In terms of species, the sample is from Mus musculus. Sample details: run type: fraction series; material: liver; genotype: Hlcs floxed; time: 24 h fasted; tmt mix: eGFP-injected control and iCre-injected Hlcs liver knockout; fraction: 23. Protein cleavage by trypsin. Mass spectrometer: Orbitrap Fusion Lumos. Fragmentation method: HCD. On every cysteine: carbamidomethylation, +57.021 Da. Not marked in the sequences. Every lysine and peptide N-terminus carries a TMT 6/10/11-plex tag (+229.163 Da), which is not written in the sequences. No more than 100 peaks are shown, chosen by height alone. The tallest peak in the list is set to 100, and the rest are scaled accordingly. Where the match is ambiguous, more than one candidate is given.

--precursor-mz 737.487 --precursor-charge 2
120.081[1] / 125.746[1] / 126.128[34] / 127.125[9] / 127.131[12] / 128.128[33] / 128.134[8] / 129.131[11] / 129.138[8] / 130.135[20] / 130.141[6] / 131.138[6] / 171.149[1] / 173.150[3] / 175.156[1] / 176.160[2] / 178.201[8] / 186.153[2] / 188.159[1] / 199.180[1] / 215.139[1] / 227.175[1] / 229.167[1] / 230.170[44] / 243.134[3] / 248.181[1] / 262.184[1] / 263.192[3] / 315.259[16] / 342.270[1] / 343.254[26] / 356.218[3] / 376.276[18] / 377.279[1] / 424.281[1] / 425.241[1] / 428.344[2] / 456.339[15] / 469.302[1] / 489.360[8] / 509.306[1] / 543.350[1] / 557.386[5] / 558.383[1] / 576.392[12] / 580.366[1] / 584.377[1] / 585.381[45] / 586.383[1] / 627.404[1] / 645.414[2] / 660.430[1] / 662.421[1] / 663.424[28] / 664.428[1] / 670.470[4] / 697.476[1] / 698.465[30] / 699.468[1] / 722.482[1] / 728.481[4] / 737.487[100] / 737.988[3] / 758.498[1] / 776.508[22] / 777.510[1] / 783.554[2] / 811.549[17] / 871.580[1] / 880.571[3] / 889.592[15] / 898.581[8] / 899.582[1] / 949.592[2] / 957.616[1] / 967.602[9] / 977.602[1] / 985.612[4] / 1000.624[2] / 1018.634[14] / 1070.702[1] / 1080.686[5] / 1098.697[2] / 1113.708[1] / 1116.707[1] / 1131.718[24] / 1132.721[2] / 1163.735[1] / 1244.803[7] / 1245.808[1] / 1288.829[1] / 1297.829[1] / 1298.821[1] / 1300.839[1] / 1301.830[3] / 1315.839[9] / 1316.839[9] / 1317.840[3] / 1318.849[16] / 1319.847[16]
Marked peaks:
reporter	126.128
reporter	127.125
reporter	127.131
reporter	128.128
reporter	128.134
reporter	129.131
reporter	129.138
reporter	130.135
reporter	130.141
reporter	131.138
int. II-CO	199.180
int. LE-CO	215.139
int. II	227.175
tag ion	230.170
int. LE	243.134
a1	315.259
b1	343.254
int. LEI	356.218
y1	376.276
y1+i	377.279
a2	428.344
b2	456.339
int. LEII	469.302
y2	489.360
a3	557.386
y3-H2O	558.383
y3	576.392
b3	585.381
b3+i	586.383
y4-H2O	645.414
y4	663.424
y4+i	664.428
a4	670.470
b4	698.465
b4+i	699.468
parent-H2O²⁺	728.481
parent²⁺	737.487
parent²⁺+i	737.988
y5-H2O	758.498
y5	776.508
y5+i	777.510
a5	783.554
b5	811.549
y6-H2O	871.580
b6-H2O	880.571
y6	889.592
b6	898.581
b6+i	899.582
a7	957.616
b7-H2O	967.602
b7	985.612
y7-H2O	1000.624
y7	1018.634
a8	1070.702
b8-H2O	1080.686
b8	1098.697
y8-H2O	1113.708
y8	1131.718
y8+i	1132.721
Rank 1: ILEIISSLK (0.99)
PTMs: only the fixed ones; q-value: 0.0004; Protein: Beta-hexosaminidase subunit beta (Hexb, P20060); Taxon: Mus musculus; Measured neutral mass: 1472.959 Da